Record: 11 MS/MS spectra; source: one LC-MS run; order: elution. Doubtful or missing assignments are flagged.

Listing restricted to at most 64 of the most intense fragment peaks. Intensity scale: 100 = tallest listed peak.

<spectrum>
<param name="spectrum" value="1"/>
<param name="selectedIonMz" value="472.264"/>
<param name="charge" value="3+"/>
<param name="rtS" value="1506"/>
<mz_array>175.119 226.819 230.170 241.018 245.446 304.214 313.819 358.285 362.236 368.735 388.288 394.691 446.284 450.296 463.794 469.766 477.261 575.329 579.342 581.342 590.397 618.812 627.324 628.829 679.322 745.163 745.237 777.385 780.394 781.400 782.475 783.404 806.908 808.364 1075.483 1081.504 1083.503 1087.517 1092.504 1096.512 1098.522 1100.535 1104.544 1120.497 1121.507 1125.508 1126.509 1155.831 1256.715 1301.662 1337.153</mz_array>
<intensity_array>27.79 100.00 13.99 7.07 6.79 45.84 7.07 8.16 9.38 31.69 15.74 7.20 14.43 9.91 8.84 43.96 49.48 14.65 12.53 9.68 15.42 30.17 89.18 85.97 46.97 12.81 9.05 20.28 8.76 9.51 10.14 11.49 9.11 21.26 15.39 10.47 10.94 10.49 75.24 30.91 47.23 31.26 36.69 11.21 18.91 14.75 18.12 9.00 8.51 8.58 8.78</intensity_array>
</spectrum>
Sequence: (+304.21)-GDSDEK(+304.21)R, leaning, 75%; else something unlisted, doubtful, 25%
Measured neutral mass: 1413.770 Da
Peaks accounted for:
y1 175.119
y2^2+ 304.214
y3^2+ 368.735
y5^2+ 469.766
b1 362.236
b2 477.261
b4 679.322
b5 808.364
y2-17 590.397

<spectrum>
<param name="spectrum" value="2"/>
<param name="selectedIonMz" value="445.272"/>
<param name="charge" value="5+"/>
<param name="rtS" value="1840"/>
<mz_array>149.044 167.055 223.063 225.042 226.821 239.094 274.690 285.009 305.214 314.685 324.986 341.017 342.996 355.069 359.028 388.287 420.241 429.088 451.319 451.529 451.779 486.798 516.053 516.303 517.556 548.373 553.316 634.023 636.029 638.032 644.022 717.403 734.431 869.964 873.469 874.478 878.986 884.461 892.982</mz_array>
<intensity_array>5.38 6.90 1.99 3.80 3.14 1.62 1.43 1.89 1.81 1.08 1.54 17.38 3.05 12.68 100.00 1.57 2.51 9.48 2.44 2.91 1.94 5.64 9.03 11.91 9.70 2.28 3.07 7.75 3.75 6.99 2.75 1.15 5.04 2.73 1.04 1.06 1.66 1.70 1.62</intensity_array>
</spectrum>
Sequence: (+304.21)-DK(+304.21)NQRPGRNPK(+304.21), leaning, 75%; else something unlisted, doubtful, 25%
Measured neutral mass: 2221.324 Da
Peaks accounted for:
y1 451.319
y2 548.373
y2^2+ 274.690
y6^2+ 486.798
b1 420.241
whole tag 305.214

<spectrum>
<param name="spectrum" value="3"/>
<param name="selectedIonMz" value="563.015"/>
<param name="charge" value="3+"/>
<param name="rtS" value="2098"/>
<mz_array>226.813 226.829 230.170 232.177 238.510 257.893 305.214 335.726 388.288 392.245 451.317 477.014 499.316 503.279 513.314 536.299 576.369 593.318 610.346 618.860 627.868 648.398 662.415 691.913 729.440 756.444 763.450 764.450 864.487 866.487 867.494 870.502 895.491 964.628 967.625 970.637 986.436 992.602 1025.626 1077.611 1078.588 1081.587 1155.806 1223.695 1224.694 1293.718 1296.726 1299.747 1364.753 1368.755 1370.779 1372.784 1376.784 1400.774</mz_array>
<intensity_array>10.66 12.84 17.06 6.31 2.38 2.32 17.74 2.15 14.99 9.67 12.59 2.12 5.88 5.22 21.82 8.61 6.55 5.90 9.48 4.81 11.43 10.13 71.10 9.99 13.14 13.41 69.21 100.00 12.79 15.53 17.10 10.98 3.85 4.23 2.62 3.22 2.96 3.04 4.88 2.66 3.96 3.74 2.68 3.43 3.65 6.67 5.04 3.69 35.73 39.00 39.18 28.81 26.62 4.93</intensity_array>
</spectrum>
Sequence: (+304.21)-SGSGK(+304.21)PNK(+304.21), confident, 98%
Measured neutral mass: 1686.023 Da
Peaks accounted for:
y1 451.317
y3 662.415
y5^2+ 576.369
y7^2+ 648.398
b1 392.245
b3 536.299
b4 593.318
b5 1025.626
b5^2+ 513.314
b7^2+ 618.860
b7-17^2+ 610.346
whole tag 305.214

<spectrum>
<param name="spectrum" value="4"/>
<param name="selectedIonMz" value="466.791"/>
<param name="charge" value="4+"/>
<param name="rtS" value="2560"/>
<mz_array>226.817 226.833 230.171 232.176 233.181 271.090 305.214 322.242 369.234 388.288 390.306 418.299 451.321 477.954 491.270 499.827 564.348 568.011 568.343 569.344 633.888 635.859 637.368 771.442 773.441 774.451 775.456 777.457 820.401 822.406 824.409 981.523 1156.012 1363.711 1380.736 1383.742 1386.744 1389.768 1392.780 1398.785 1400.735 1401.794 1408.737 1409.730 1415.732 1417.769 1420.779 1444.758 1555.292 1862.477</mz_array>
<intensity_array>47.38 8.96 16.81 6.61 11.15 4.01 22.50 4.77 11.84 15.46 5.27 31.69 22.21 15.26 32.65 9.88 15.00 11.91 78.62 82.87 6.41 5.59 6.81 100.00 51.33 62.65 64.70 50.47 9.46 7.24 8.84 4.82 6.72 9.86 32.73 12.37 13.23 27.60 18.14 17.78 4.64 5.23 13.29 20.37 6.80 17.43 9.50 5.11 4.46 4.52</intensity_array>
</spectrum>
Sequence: (+304.21)-IYREDK(+304.21)K(+304.21), leaning, 80%; else something unlisted, doubtful, 20%
Measured neutral mass: 1863.135 Da
Peaks accounted for:
y1 451.321
y3^2+ 499.827
y4^2+ 564.348
b1 418.299
b3^2+ 369.234
b5 981.523
b5^2+ 491.270
y5-17^2+ 633.888
a1 390.306
whole tag 305.214

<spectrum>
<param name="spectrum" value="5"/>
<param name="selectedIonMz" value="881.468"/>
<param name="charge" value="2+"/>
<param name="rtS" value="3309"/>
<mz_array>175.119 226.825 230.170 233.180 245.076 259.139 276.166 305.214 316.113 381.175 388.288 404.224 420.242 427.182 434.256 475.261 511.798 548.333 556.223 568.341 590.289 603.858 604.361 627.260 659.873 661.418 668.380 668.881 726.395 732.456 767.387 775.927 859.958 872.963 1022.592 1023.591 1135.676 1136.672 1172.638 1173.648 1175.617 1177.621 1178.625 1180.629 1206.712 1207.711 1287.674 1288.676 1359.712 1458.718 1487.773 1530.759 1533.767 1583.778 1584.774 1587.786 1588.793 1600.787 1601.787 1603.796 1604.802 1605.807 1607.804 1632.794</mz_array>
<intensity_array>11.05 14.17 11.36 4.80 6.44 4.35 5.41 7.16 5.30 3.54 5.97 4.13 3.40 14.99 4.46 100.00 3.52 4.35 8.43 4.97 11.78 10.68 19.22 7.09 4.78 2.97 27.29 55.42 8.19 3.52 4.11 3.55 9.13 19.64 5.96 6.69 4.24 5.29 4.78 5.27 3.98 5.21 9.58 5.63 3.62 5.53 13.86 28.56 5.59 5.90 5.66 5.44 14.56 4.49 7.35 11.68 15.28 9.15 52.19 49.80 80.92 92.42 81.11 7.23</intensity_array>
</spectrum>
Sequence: (+304.21)-YTM(+15.99)RTTVNAQTR, tentative, 55%; else something unlisted, tentative, 45%
Measured neutral mass: 1760.921 Da
Peaks accounted for:
y1 175.119
y2 276.166
y3 404.224
y4 475.261
b8 1287.674
y2-17 259.139
whole tag 305.214

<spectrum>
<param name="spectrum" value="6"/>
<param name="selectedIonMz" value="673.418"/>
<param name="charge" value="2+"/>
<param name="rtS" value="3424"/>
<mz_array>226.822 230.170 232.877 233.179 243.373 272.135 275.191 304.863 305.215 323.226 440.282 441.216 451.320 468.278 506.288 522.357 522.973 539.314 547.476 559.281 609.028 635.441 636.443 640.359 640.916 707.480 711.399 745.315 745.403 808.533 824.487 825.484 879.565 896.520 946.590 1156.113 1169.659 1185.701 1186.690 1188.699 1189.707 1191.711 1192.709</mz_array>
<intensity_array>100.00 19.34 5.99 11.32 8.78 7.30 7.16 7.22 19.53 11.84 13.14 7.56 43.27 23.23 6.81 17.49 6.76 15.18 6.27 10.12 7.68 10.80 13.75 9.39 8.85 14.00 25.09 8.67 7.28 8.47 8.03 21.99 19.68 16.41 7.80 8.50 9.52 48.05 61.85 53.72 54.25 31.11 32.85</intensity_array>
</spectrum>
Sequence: (+304.21)-YATALAK(+304.21), fairly confident, 90%
Measured neutral mass: 1344.821 Da
Peaks accounted for:
y1 451.320
y2 522.357
y3 635.441
b1 468.278
b2 539.314
b3 640.359
b4 711.399
b5 824.487
a1 440.282
whole tag 305.215

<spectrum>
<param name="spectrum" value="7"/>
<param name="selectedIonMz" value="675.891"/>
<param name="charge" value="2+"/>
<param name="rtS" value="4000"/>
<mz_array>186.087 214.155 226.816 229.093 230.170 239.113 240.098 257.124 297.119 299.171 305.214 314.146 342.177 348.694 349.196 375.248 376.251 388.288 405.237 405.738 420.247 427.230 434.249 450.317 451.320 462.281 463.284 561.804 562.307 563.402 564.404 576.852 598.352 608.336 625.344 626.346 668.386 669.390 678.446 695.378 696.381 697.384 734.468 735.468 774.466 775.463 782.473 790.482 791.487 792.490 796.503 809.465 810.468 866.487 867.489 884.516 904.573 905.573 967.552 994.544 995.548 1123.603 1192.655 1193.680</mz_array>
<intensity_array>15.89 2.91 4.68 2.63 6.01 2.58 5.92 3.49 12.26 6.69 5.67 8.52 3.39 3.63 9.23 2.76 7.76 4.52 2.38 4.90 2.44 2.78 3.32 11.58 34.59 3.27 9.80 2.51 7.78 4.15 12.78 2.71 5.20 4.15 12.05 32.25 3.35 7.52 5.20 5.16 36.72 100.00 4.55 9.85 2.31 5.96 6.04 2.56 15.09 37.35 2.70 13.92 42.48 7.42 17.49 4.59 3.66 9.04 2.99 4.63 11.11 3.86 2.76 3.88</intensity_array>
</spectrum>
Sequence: (+42.01)-IISEMQRK(+304.21), doubtful, 25%; else something unlisted, leaning, 75%
Measured neutral mass: 1349.767 Da
Peaks accounted for:
y1 451.320
y3 735.468
y5 995.548
y7^2+ 598.352
whole tag 305.214
Probably co-isolated: (+304.21)-ASYAIGQQIGGNLK(+304.21) (3+), giving b2 463.284, y2 564.404, b3 626.346, y3 678.446, b4 697.384, y5 792.490, b5 810.468, b6 867.489, y6 905.573, b8 1123.603

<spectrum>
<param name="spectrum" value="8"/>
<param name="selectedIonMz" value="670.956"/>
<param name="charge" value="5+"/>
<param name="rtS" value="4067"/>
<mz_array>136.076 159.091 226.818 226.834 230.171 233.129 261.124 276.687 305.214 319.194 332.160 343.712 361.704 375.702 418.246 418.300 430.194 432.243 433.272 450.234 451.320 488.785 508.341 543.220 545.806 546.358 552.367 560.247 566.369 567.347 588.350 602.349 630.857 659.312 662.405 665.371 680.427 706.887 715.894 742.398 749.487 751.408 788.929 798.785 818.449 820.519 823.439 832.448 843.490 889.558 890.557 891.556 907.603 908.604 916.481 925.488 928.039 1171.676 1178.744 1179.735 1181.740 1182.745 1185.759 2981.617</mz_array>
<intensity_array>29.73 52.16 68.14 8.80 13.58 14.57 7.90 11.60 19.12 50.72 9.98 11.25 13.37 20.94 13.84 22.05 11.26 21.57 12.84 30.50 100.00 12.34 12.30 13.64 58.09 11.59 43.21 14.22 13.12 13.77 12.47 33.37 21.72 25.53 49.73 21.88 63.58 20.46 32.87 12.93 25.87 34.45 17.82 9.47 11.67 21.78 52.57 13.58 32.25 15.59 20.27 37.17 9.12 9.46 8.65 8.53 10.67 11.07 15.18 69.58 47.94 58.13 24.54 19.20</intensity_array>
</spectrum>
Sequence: (+304.21)-NHGHIINIGSTAGSWPYAGGNVYGATK(+304.21), confident, 99%
Measured neutral mass: 3349.744 Da
Peaks accounted for:
y1 451.320
y2 552.367
y2^2+ 276.687
y4 680.427
y5 843.490
y12^2+ 751.408
b4^2+ 375.702
b5^2+ 432.243
b6^2+ 488.785
b7^2+ 545.806
b8^2+ 602.349
b9^2+ 630.857
b13^2+ 788.929
b14^2+ 832.448
b15^2+ 925.488
y12-18^2+ 742.398
b10-18^2+ 665.371
b11-18^2+ 715.894
b14-18^2+ 823.439
internal-PY-28 233.129
internal-PY 261.124
internal-PYA 332.160
internal-PYAGGN 560.247
immonium Y 136.076
immonium W 159.091
whole tag 305.214

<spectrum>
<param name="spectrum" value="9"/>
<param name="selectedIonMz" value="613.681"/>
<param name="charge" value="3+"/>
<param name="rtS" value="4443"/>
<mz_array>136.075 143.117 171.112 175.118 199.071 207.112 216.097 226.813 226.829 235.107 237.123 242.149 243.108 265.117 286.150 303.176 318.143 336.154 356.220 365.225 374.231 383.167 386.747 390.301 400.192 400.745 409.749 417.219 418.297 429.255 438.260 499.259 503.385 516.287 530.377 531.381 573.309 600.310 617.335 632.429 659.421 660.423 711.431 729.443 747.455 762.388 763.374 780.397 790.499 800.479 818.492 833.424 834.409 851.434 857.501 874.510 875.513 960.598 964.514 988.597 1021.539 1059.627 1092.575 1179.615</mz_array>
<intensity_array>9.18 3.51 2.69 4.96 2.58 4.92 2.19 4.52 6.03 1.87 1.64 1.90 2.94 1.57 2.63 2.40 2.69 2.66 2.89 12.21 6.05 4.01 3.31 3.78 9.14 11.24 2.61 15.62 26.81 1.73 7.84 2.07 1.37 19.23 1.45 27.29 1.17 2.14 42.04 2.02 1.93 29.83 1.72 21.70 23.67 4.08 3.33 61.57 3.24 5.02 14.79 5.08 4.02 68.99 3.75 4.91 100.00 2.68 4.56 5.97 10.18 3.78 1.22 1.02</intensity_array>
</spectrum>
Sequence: (+304.21)-LLESAGIAYTVNQR, confident, 99%
Measured neutral mass: 1838.021 Da
Peaks accounted for:
y1 175.118
y2 303.176
y3 417.219
y4 516.287
y5 617.335
y6 780.397
y7 851.434
y8 964.514
y9 1021.539
y10 1092.575
y11 1179.615
b1 418.297
b2 531.381
b3 660.423
b4 747.455
b5 818.492
b6 875.513
b7 988.597
b8 1059.627
y2-17 286.150
y3-17 400.192
y4-17 499.259
y5-17 600.310
y6-18 762.388
y6-17 763.374
y7-18 833.424
y7-17 834.409
b4-18 729.443
b5-18 800.479
b6-18 857.501
a1 390.301
a2 503.385
a3 632.429
a5 790.499
a7 960.598
internal-GI-28 143.117
internal-GI 171.112
internal-AY-28 207.112
internal-SAG 216.097
internal-AY 235.107
internal-YT-28 237.123
internal-AGI 242.149
internal-NQ 243.108
internal-YT 265.117
internal-AYT-18 318.143
internal-AYT 336.154
immonium Y 136.075

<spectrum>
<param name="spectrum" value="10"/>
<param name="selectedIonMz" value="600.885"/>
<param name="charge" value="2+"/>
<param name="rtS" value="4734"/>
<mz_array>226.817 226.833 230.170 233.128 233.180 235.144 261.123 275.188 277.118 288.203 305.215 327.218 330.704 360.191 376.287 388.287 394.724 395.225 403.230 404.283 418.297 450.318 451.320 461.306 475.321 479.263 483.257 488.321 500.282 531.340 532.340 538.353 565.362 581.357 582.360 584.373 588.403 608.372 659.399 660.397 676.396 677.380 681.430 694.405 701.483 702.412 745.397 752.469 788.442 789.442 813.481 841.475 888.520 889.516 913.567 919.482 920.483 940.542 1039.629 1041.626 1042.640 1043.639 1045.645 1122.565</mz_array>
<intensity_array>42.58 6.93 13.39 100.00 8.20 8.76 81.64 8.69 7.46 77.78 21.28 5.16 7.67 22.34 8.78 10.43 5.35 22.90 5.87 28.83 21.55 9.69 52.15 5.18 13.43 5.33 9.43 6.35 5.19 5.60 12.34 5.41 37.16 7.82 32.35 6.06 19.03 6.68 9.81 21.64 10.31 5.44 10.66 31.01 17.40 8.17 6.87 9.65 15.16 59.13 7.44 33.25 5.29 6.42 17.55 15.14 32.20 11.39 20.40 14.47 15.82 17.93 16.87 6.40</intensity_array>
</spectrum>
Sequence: (+304.21)-GLIIPDLR, tentative, 60%; else something unlisted, tentative, 40%
Measured neutral mass: 1199.755 Da
Peaks accounted for:
y2 288.203
y3 403.230
y4 500.282
b2 475.321
b3 588.403
b4 701.483
b6 913.567
y4-17 483.257
whole tag 305.215
Probably co-isolated: (+304.21)-LNQEMMAVMK(+304.21) (3+), giving y1 451.320, b2 532.340, y2 582.360, b3 660.397, y3 681.430, y4 752.469, b4 789.442, b5 920.483, b7 1122.565

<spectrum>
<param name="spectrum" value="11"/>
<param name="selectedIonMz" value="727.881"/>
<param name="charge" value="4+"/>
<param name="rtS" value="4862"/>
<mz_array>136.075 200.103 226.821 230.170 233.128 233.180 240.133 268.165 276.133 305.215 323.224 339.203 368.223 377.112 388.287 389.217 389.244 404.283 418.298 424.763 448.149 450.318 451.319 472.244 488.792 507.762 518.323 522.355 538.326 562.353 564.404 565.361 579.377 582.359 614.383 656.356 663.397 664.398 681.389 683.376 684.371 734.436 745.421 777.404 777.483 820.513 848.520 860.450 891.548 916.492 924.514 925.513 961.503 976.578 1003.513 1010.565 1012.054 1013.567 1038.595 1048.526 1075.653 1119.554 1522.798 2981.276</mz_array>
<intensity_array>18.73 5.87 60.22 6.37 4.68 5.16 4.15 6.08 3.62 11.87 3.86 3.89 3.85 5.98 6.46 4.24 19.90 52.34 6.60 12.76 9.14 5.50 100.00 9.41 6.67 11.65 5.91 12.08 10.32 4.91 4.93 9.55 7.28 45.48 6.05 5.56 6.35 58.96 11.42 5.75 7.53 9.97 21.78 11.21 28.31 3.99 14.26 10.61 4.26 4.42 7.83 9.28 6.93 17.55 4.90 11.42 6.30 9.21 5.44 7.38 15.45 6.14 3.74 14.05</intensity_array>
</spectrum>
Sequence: (+304.21)-VPYIAQVM(+15.99)NDAPAVASTDYMK(+304.21), confident, 99%
Measured neutral mass: 2907.495 Da
Peaks accounted for:
y1 451.319
y2 582.359
y3 745.421
y4 860.450
y5 961.503
y6 1048.526
b1 404.283
b3 664.398
b4 777.483
b5 848.520
b6 976.578
b7 1075.653
b11 1522.798
y5-18^2+ 472.244
internal-AQ 200.103
internal-APA 240.133
internal-PAV 268.165
internal-APAV 339.203
internal-M(+15.99)ND 377.112
internal-M(+15.99)NDA 448.149
immonium Y 136.075
whole tag 305.215

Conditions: Digested with trypsin. Recorded on Orbitrap Fusion Lumos.